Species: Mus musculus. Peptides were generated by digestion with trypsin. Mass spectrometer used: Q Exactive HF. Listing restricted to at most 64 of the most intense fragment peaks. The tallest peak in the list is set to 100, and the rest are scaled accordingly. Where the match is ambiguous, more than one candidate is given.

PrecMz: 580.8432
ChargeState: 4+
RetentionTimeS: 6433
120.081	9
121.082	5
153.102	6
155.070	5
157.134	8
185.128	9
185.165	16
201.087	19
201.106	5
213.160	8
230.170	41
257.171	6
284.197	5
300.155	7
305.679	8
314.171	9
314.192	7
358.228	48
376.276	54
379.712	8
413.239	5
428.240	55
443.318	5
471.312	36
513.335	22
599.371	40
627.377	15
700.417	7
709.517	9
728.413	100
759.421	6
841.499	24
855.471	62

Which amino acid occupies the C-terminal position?
Lysine, K.

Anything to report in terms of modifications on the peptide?
Yes (a TMT 6/10/11-plex tag on the N-terminus and a TMT 6/10/11-plex tag on K16).

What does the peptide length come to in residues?
Residue count: 16.

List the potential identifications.
(tmt)-QIQELVEAIVLPMNHK(tmt) - firm, 99%

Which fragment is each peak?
{"y1": 376.276, "y2": 513.335, "y2++": 257.171, "y3": 627.377, "y3++": 314.192, "y4++": 379.712, "y5": 855.471, "y5++": 428.240, "b1": 358.228, "b2": 471.312, "b3": 599.371, "b4": 728.413, "b5": 841.499, "y3-NH3++": 305.679, "a2": 443.318, "a4": 700.417, "int(AI-CO)": 157.134, "int(AI)": 185.128, "int(LV-CO)": 185.165, "int(EA)": 201.087, "int(LV)": 213.160, "int(AIV)": 284.197, "int(VEA)": 300.155, "int(EAI)": 314.171, "int(LVEA)": 413.239, "tag ion": 230.170}

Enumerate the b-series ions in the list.
b1, b2, b3, b4 and b5.

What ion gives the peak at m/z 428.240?
m/z 428.240 represents y5++, namely the last 5 residues (PMNHK), charge 2+.

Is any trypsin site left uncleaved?
Missed sites: 0.